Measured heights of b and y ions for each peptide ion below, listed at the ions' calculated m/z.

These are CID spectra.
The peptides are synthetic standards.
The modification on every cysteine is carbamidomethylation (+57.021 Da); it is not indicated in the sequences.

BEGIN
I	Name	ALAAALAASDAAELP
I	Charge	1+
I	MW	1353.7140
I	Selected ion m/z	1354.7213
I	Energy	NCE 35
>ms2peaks
[926.494,30] b11
[997.531,60] b12
[1126.574,260] b13
[1239.658,999] b14
END

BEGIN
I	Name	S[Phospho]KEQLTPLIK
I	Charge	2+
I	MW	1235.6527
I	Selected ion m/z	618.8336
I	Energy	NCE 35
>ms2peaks
[260.197,80] y2
[286.194,30] y5 2+
[296.101,50] b2
[342.736,60] y6 2+
[373.281,160] y3
[384.170,20] b6 2+
[406.766,150] y7 2+
[425.143,60] b3
[432.697,30] b7 2+
[470.334,839] y4
[471.287,200] y8 2+
[489.239,60] b8 2+
[535.334,140] y9 2+
[545.781,50] b9 2+
[553.202,140] b4
[571.381,999] y5
[666.286,100] b5
[684.465,230] y6
[767.333,70] b6
[812.524,759] y7
[941.567,669] y8
[977.470,20] b8
[1090.554,130] b9
END

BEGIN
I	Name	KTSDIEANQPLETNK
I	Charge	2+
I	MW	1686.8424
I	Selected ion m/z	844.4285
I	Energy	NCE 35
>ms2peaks
[261.156,30] y2
[317.182,10] b3
[362.203,220] y3
[373.190,20] b7 2+
[415.224,20] y7 2+
[430.211,10] b8 2+
[432.209,190] b4
[472.246,30] y8 2+
[491.246,110] y4
[494.241,20] b9 2+
[507.764,20] y9 2+
[545.293,160] b5
[572.286,60] y10 2+
[599.309,20] b11 2+
[604.330,60] y5
[628.828,30] y11 2+
[663.830,30] b12 2+
[674.336,200] b6
[701.383,999] y6
[714.354,30] b13 2+
[729.857,30] y13 2+
[745.373,210] b7
[771.376,80] b14 2+
[780.381,170] y14 2+
[829.441,80] y7
[859.416,80] b8
[943.484,310] y8
[987.474,519] b9
[1014.521,539] y9
[1084.527,80] b10
[1143.564,539] y10
[1197.611,210] b11
[1256.648,480] y11
[1326.654,330] b12
[1371.675,80] y12
[1427.701,90] b13
[1458.707,190] y13
[1541.744,130] b14
[1559.755,230] y14
END

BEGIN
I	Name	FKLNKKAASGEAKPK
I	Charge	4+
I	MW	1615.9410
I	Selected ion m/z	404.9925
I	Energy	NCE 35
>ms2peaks
[147.113,20] y1
[222.152,380] y4 2+
[244.166,210] y2
[276.171,100] b2
[277.513,50] b7 3+
[315.184,50] y6 2+
[316.200,20] b5 2+
[330.203,130] b9 3+
[349.210,30] b10 3+
[358.701,70] y7 2+
[372.261,100] y3
[380.247,120] b6 2+
[389.255,50] b3
[392.224,190] b11 3+
[394.219,60] y8 2+
[410.238,40] y12 3+
[415.766,40] b7 2+
[429.738,130] y9 2+
[443.298,220] y4
[447.933,999] y13 3+
[451.285,60] b8 2+
[458.602,10] b13 3+
[490.952,250] b14 3+
[493.785,70] y10 2+
[494.801,70] b9 2+
[503.298,20] b4
[523.311,100] b10 2+
[557.833,20] y11 2+
[572.340,30] y5
[587.833,330] b11 2+
[614.854,70] y12 2+
[623.351,60] b12 2+
[629.362,40] y6
[631.393,70] b5
[671.396,20] y13 2+
[687.399,70] b13 2+
[716.394,40] y7
[787.431,10] y8
END

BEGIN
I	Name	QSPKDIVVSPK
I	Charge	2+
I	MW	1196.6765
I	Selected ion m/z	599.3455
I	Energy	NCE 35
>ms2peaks
[216.098,100] b2
[244.166,350] y2
[313.151,100] b3
[331.198,500] y3
[430.266,100] y4
[477.766,50] b9 2+
[491.800,999] y9 2+
[526.293,150] b10 2+
[529.334,250] y5
[535.316,300] y10 2+
[556.273,200] b5
[642.419,450] y6
[757.445,350] y7
[768.425,50] b7
[867.493,100] b8
[954.525,100] b9
[982.593,849] y9
[1051.578,50] b10
END

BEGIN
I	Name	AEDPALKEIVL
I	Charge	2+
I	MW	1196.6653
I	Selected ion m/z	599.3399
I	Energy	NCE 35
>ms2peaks
[201.087,50] b2
[231.170,170] y2
[316.114,140] b3
[413.167,20] b4
[441.787,130] y8 2+
[473.297,20] y4
[484.204,200] b5
[499.300,110] y9 2+
[533.793,999] b10 2+
[563.821,20] y10 2+
[714.476,30] y6
[725.383,40] b7
[785.513,10] y7
[854.425,30] b8
[882.566,270] y8
[967.509,539] b9
[997.593,130] y9
[1066.578,230] b10
END

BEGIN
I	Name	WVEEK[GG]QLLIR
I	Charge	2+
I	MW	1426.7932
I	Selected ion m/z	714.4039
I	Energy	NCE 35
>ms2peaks
[286.155,170] b2
[288.203,260] y2
[321.719,10] y5 2+
[393.693,10] b5 2+
[401.287,460] y3
[415.198,90] b3
[442.787,60] y6 2+
[457.722,20] b6 2+
[514.371,340] y4
[544.240,120] b4
[570.806,220] b8 2+
[571.830,420] y8 2+
[621.364,280] y9 2+
[627.348,40] b9 2+
[642.430,500] y5
[786.378,150] b5
[884.568,320] y6
[914.437,130] b6
[1013.610,400] y7
[1027.521,330] b7
[1140.605,310] b8
[1142.653,999] y8
[1241.721,50] y9
[1253.689,430] b9
END

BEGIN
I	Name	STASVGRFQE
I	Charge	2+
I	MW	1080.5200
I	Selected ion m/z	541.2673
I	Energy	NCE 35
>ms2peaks
[189.087,50] b2
[260.124,20] b3
[276.119,100] y2
[347.156,90] b4
[368.193,20] y6 2+
[403.711,10] b8 2+
[411.709,60] y7 2+
[423.187,120] y3
[446.225,180] b5
[447.227,290] y8 2+
[467.741,300] b9 2+
[497.751,70] y9 2+
[503.246,40] b6
[579.289,80] y4
[636.310,999] y5
[659.347,160] b7
[735.378,200] y6
[806.416,160] b8
[822.410,220] y7
[893.448,130] y8
[934.474,200] b9
END

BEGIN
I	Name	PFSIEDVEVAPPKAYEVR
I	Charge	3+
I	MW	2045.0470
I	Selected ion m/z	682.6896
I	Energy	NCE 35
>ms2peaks
[245.128,60] b2
[274.187,80] y2
[332.160,30] b3
[431.743,10] y7 2+
[445.245,10] b4
[480.269,200] y8 2+
[515.788,20] y9 2+
[565.322,40] y10 2+
[566.293,10] y4
[574.287,20] b5
[629.843,30] y11 2+
[637.330,30] y5
[736.891,90] y13 2+
[801.412,240] y14 2+
[857.954,140] y15 2+
[862.478,20] y7
[886.941,50] b16 2+
[901.470,999] y16 2+
[917.425,30] b8
[959.531,120] y8
[975.004,190] y17 2+
[1016.494,10] b9
[1030.568,30] y9
[1087.531,30] b10
END

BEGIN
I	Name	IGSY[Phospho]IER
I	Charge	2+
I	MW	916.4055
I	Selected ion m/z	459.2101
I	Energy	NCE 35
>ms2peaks
[171.113,130] b2
[175.119,80] y1
[258.145,30] b3
[304.162,100] y2
[330.641,30] y4 2+
[374.157,420] y5 2+
[402.668,330] y6 2+
[417.246,140] y3
[501.174,50] b4
[614.259,140] b5
[660.275,140] y4
[743.301,50] b6
[747.307,609] y5
[804.329,999] y6
END

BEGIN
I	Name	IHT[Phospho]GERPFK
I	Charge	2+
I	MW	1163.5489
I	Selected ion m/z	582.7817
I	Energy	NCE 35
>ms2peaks
[245.096,30] b4 2+
[251.150,999] b2
[294.181,20] y2
[387.668,20] b6 2+
[391.234,310] y3
[432.164,240] b3
[436.195,10] b7 2+
[457.710,20] y7 2+
[489.186,50] b4
[509.729,130] b8 2+
[526.240,549] y8 2+
[547.335,280] y4
[618.228,210] b5
[676.378,120] y5
[733.399,689] y6
[774.329,310] b6
[914.413,480] y7
[1018.451,70] b8
END

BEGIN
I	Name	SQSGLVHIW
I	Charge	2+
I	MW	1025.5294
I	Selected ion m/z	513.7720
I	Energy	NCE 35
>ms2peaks
[205.097,90] y1
[216.098,400] b2
[303.130,80] b3
[318.181,50] y2
[411.727,20] b8 2+
[455.240,240] y3
[470.256,40] y8 2+
[473.235,90] b5
[554.309,240] y4
[572.304,60] b6
[667.393,40] y5
[709.363,50] b7
[724.414,220] y6
[811.446,999] y7
[822.447,160] b8
END